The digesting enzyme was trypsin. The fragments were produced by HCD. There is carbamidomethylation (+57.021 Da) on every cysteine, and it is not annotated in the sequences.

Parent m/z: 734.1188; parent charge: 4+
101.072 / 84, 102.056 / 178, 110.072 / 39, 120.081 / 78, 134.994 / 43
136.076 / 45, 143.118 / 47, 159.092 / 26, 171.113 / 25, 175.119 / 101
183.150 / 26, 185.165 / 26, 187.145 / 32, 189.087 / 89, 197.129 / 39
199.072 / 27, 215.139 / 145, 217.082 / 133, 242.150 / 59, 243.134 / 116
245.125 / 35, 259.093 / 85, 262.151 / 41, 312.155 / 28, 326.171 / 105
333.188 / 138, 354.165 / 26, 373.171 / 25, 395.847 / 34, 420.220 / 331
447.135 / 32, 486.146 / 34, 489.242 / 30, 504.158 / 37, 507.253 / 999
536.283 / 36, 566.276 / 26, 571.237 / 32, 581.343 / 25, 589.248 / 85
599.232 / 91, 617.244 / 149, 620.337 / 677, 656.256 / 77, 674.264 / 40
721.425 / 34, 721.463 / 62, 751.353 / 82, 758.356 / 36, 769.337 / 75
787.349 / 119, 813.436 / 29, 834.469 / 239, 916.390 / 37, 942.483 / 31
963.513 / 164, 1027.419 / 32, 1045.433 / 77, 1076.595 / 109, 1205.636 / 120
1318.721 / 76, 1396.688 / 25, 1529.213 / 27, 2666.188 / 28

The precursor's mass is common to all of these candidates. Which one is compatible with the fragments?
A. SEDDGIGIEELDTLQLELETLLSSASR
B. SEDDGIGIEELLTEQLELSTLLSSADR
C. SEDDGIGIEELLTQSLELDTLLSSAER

(A)

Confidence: almost certain
Labelled peaks:
507.253: y5
620.337: y6
420.220: y4
834.469: y8
102.056: imm E
963.513: y9
617.244: b6
215.139: internal-TL
333.188: y3
217.082: b2
1205.636: y11
787.349: b8
243.134: internal-IE
1076.595: y10
175.119: y1
599.232: b6-H2O
189.087: a2
259.093: internal-EE
589.248: a6
101.072: imm Q
656.256: b7-H2O
1045.433: b10
1318.721: y12
769.337: b8-H2O
242.150: internal-LQ
143.118: internal-GI-CO
262.151: y2
674.264: b7
197.129: internal-TL-H2O
504.158: b5
916.390: b9
245.125: y2-NH3
486.146: b5-H2O
447.135: b4
187.145: internal-TL-CO
1027.419: b10-H2O
489.242: y5-H2O
199.072: b2-H2O
171.113: internal-GI